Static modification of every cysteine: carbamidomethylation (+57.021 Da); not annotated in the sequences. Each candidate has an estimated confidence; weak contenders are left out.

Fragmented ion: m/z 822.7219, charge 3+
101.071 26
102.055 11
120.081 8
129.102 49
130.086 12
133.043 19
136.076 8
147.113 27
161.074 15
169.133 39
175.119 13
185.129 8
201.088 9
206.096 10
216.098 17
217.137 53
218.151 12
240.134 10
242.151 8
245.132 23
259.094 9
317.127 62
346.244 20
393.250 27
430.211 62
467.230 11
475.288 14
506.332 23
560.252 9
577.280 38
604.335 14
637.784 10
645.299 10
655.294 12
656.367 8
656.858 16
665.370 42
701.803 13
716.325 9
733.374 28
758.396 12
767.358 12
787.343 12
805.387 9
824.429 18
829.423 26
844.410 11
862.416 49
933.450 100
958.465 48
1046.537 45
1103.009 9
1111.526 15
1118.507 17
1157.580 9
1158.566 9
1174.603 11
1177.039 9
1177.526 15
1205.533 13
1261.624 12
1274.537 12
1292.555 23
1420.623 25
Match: LMEDRIAECSSQLAEEEEKAK (0.99)
Elemental formula: C100H168N28O40S2
Theoretical neutral mass: 2465.1414 Da
Mass error: +1.0 ppm
Intensity explained: 64%
Bond coverage: 18 of 20
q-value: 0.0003
Source protein: Myosin-10 (Myh10, Q61879)
Fragment matches:
101.071  immonium Q
102.055  immonium E
129.102  y1-H2O+
130.086  y1-NH3+
133.043  immonium C(cam)
147.113  y1+
185.129  IA internal
201.088  AE internal
216.098  SQ internal
217.137  a2+
218.151  y2+
242.151  QL internal
245.132  b2+
259.094  EE internal
346.244  y3+
467.230  y8++
475.288  y4+
604.335  y5+
637.784  b11-H2O++
645.299  b5+
701.803  b12-H2O++
733.374  y6+
758.396  b6+
767.358  b13++
829.423  b7+
844.410  y7-H2O+
862.416  y7+
933.450  y8+
958.465  b8+
1046.537  y9+
1103.009  y19-NH3++
1111.526  y19++
1118.507  b9+
1157.580  y10-NH3+
1174.603  y10+
1177.039  y20++
1205.533  b10+
1261.624  y11+
1274.537  b11-H2O+
1292.555  b11+
1420.623  b12+

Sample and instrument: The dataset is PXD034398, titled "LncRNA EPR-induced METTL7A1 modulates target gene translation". The analysed material came from Mus musculus. Proteins were proteolysed with trypsin. Note that the instrument was Q Exactive.